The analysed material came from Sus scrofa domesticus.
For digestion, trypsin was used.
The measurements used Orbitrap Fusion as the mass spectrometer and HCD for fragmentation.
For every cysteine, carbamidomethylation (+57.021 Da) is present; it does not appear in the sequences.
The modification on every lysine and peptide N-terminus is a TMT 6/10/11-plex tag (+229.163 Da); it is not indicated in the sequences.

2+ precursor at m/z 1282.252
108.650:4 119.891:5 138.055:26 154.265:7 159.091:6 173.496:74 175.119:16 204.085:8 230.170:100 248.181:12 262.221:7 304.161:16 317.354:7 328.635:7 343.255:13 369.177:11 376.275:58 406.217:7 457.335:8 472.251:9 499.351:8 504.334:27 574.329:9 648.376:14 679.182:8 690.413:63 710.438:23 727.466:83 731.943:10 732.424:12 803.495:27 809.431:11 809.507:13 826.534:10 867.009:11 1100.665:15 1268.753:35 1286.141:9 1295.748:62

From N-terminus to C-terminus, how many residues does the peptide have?
Peptide length = 19 residues.

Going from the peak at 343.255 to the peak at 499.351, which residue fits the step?
The separation is 156.096, consistent with arginine (R) at residue mass 156.101.

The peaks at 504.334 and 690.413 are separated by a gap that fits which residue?
The gap equals 186.079 and corresponds to tryptophan (W), which has a residue mass of 186.079.

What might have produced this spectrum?
* LRLDVPISGDPAPTVIWQK 99%

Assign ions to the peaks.
* 230.17 = cleaved tag
* 727.47 = b4
* 690.41 = y3
* 1295.75 = b10
* 376.28 = y1
* 1268.75 = y9
* 803.50 = y4
* 504.33 = y2
* 710.44 = b4-17
* 1100.67 = y7
* 648.38 = b10^2
* 809.51 = b5-17
* 343.26 = b1
* 732.42 = b12^2
* 826.53 = b5
* 499.35 = b2
* 159.09 = immonium W

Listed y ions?
y1, y2, y3, y4, y7 and y9.

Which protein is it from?
Myosin-binding protein C, cardiac-type (A0A8D1JYK6), residues 850 to 868; the same sequence is also encoded elsewhere (other genes: 28).

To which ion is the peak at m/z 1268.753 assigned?
m/z 1268.753 = y9; the last 9 residues (PAPTVIWQK), charge 1+.